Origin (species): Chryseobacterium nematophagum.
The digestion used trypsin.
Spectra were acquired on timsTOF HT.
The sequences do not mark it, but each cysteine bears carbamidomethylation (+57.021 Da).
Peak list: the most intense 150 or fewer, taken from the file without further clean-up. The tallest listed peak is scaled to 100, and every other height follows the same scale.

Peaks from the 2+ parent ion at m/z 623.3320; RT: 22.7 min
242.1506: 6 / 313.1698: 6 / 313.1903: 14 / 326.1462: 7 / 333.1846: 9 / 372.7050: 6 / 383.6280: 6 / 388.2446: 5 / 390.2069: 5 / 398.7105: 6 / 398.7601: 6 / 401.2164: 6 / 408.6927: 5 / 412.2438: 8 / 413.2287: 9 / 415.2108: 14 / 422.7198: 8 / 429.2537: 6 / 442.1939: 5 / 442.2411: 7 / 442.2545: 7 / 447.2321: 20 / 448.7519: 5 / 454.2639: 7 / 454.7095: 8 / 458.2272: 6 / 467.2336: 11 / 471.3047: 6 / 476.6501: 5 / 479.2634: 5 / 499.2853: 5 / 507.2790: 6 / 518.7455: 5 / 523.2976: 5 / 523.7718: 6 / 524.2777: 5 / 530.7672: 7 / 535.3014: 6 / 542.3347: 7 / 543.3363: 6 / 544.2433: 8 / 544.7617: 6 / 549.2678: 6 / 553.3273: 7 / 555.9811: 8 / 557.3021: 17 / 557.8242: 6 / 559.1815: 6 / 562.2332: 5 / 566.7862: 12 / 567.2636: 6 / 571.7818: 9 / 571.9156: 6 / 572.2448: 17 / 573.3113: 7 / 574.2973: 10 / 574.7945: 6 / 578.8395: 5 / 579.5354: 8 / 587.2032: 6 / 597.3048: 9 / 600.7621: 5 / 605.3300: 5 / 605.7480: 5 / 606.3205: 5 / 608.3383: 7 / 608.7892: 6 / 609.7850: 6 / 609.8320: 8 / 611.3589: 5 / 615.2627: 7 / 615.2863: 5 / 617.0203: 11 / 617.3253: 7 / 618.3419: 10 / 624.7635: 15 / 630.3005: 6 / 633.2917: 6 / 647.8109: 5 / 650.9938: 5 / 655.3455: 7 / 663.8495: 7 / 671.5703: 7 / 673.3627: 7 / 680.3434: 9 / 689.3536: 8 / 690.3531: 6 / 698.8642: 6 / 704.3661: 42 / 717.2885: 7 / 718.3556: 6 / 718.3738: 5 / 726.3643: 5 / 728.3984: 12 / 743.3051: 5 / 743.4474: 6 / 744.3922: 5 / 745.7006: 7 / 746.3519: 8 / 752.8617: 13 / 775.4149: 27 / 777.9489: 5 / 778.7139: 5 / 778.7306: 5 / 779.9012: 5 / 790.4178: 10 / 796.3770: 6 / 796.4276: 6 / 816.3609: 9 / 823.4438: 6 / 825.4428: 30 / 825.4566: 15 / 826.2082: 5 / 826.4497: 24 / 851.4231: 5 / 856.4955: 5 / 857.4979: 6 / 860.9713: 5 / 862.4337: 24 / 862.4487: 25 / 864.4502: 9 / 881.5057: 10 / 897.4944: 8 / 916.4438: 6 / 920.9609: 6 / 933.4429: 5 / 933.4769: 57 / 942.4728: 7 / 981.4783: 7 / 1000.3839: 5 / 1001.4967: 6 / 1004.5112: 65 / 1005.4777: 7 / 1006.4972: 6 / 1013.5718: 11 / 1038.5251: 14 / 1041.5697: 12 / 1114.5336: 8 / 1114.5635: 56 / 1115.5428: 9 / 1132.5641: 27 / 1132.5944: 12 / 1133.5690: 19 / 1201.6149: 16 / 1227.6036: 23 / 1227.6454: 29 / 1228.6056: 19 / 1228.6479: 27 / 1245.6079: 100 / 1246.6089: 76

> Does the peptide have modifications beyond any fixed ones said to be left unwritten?
Negative.

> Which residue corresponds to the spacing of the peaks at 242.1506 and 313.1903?
They sit 71.0397 apart, and that matches alanine (A) (residue mass 71.0371).

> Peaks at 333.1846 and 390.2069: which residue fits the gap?
A gap of 57.0223 fits glycine (G), residue mass 57.0215.

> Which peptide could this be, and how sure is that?
IQAASASGLGGGTR (confident)

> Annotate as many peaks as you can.
242.15: b2
313.19: b3
333.18: y3
390.21: y4
422.72: y10-H2O++
447.23: y5
458.23: y11-H2O++
467.23: y11++
566.79: y13++
617.33: y7
704.37: y8
775.41: y9
862.43: y10
916.44: y11-NH3
933.48: y11
1004.51: y12
1114.56: y13-H2O
1115.54: y13-NH3
1132.56: y13
1133.57: y13 M+1

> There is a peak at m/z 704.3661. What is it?
m/z 704.3661 is y8: the last 8 residues (SGLGGGTR), charge 1+.

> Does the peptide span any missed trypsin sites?
None present.

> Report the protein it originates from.
DUF4402 domain-containing protein (D1632_18090, A0A3M7L9S3), residues 102 to 115.